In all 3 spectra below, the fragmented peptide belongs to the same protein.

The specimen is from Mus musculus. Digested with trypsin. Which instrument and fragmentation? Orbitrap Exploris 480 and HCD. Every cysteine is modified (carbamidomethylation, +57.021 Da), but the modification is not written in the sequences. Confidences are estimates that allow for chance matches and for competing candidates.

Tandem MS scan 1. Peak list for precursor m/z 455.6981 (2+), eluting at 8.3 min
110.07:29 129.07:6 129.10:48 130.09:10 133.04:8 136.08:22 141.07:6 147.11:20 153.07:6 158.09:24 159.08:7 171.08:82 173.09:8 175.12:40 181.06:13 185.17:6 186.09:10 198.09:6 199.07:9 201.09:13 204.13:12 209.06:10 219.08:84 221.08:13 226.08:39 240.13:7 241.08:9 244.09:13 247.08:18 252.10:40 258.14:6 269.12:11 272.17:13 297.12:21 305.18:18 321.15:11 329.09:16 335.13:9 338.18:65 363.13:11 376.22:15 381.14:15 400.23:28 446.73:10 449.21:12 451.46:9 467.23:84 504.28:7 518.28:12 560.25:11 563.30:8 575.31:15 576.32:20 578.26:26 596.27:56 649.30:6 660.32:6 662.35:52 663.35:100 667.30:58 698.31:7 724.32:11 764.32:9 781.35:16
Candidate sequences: {"ENAEEYR": 0.99}
Marked peaks:
175.12 → y1 +R
338.18 → y2 +Y
467.23 → y3 +E
596.27 → y4 +E
667.30 → y5 +A
781.35 → y6 +N
244.09 → b2 +EN
158.09 → y1-NH3
321.15 → y2-NH3
449.21 → y3-H2O
578.26 → y4-H2O
649.30 → y5-H2O
764.32 → y6-NH3
226.08 → b2-H2O
297.12 → b3-H2O
136.08 → imm. Y

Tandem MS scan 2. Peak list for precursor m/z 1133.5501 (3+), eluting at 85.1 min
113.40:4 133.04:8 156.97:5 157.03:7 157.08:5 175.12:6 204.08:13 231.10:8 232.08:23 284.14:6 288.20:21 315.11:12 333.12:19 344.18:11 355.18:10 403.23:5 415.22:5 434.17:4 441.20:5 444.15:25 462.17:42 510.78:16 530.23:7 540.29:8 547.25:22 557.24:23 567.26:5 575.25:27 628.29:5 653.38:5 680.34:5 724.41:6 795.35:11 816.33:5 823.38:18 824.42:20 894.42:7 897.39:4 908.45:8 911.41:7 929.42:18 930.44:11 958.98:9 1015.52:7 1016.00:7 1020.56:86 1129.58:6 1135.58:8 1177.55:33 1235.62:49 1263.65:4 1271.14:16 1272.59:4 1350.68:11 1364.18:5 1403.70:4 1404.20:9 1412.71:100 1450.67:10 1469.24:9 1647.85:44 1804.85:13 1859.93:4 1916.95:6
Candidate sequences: {"CATELPWAPDLDLGPDPSLSQDPGAAALHDLR": 0.99}
Marked peaks:
175.12 → y1 +R
288.20 → y2 +L
403.23 → y3 +D
540.29 → y4 +H
653.38 → y5 +L
724.41 → y6 +A
1020.56 → y10
510.78 → y10(2+)
1135.58 → y11 +D
1263.65 → y12 +Q
1350.68 → y13 +S
1647.85 → y16 +PSL
1859.93 → y18 +PD
1916.95 → y19 +G
958.98 → y19(2+)
1015.52 → y20(2+) +L
1129.58 → y22(2+) +LD
1235.62 → y24(2+) +PD
1271.14 → y25(2+) +A
1364.18 → y26(2+) +W
1412.71 → y27(2+) +P
1469.24 → y28(2+) +L
232.08 → b2 +CA
333.12 → b3 +T
462.17 → b4 +E
575.25 → b5 +L
929.42 → b8 +PWA
1403.70 → y27-H2O(2+)
1404.20 → y27-NH3(2+)
315.11 → b3-H2O
444.15 → b4-H2O
557.24 → b5-H2O
911.41 → b8-H2O
133.04 → a1
204.08 → a2
434.17 → a4
547.25 → a5
231.10 → TE internal
284.14 → PW internal
344.18 → TEL internal
355.18 → PWA internal
415.22 → ATEL internal
441.20 → PDLD internal
567.26 → PWAPD internal
628.29 → PSLSQD internal
680.34 → PWAPDL internal

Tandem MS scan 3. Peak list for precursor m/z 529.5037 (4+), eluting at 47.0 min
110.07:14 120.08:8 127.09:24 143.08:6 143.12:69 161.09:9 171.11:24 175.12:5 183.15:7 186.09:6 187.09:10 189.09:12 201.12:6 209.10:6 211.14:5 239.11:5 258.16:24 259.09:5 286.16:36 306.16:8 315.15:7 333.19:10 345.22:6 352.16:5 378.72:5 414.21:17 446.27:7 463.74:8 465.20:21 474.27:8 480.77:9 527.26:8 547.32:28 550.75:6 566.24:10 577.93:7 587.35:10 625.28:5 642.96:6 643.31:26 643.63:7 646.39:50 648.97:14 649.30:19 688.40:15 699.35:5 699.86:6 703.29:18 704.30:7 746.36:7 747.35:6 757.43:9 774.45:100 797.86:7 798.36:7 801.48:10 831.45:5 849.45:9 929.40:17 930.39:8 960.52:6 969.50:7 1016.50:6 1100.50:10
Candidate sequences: {"AVAAAHTFFVGNPEHMEMR": 0.99}
Marked peaks:
175.12 → y1 +R
306.16 → y2 +M
566.24 → y4 +ME
352.16 → y5(2+) +H
929.40 → y7 +PE
465.20 → y7(2+)
797.86 → y13(2+)
577.93 → y14(3+) +H
625.28 → y16(3+) +AA
648.97 → y17(3+) +A
171.11 → b2 +AV
143.12 → a2
110.07 → imm. H
120.08 → imm. F
649.30 → y17(3+) 13C
798.36 → y13(2+) 13C

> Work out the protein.
Prolyl 3-hydroxylase 1 (P3h1, Q3V1T4).

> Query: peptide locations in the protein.
CATELPWAPDLDLGPDPSLSQDPGAAALHDLR (80-111), AVAAAHTFFVGNPEHMEMR (165-183), ENAEEYR (363-369).

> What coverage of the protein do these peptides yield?
Sequence coverage: 58/739 residues, 8%.